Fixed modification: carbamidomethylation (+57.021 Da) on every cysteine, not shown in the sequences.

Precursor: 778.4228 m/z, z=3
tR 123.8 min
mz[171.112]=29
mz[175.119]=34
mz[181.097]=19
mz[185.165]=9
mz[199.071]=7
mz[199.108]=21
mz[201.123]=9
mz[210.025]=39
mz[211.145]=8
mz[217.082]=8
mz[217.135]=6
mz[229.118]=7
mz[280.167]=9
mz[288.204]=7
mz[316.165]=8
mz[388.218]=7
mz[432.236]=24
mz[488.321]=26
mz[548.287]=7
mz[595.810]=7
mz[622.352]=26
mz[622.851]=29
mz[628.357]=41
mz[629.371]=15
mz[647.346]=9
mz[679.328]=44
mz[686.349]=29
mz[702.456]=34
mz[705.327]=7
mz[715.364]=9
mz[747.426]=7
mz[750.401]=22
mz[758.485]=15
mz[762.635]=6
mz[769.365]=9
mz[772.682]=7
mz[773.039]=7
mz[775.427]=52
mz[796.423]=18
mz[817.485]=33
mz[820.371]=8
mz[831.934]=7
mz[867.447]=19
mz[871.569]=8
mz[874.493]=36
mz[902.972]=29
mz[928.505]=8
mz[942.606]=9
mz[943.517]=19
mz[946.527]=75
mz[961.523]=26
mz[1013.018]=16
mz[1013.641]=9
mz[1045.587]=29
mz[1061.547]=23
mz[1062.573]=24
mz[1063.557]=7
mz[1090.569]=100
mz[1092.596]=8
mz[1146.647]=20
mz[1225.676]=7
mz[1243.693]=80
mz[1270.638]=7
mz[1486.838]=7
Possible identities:
- RFQPVFVSEPTVEDTISILR | secure, 99%
PTMs: none
Monoisotopic mass: 2332.2427 Da
Precursor mass error: +1.7 ppm
Cleavages seen: 14 of 19
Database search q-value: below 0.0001
Measured neutral mass: 2332.247 Da
Assigned peaks:
PT-CO internal: 171.11
y1: 175.12
PT-H2O internal: 181.10
SE-H2O internal: 199.07
PT internal: 199.11
TV internal: 201.12
SE internal: 217.08
VE internal: 229.12
y2: 288.20
b6 2+: 388.22
b3: 432.24
y4: 488.32
y11 2+: 622.35
y11 2+ isotope: 622.85
b5: 628.36
y6: 702.46
b6: 775.43
y7: 817.49
b7: 874.49
y8-H2O: 928.51
b8-H2O: 943.52
y8: 946.53
b8: 961.52
y9: 1045.59
a9: 1062.57
b9: 1090.57
y10: 1146.65
y11-H2O: 1225.68
y11: 1243.69
b11-H2O: 1270.64

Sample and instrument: Enzyme used for proteolysis: trypsin. The spectra were recorded on Q Exactive.